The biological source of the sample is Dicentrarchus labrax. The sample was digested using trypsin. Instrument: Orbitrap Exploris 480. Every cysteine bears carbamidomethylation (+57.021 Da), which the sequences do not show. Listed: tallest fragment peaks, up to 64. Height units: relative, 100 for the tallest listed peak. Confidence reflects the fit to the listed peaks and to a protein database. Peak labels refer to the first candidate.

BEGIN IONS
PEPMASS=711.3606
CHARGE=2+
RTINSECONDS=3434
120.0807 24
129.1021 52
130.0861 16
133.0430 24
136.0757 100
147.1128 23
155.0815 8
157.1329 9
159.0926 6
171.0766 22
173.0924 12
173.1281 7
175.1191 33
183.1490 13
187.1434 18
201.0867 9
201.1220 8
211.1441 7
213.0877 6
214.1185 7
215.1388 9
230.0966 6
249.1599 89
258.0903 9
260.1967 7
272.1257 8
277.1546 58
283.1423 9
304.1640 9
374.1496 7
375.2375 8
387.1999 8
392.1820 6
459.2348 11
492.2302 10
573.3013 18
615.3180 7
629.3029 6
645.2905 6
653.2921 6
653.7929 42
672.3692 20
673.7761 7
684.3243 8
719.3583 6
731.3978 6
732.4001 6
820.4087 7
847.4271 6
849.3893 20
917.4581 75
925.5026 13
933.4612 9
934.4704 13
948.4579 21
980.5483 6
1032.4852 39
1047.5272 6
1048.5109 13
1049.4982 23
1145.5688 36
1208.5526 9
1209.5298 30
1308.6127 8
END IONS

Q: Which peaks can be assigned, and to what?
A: {"147.11": "y1 +K", "492.23": "y4 +EES", "719.36": "y6 +NI", "820.41": "y7 +T", "917.46": "y8 +P", "459.23": "y8²⁺", "1032.49": "y9 +D", "1145.57": "y10 +I", "277.15": "b2 +IY", "129.10": "y1-H2O", "130.09": "y1-NH3", "249.16": "a2", "213.09": "int(DP)", "392.18": "int(YID)", "684.32": "int(PTNIEE)", "136.08": "Imm-Y"}

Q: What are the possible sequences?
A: {"IYIDPTNIEESK": "confident"}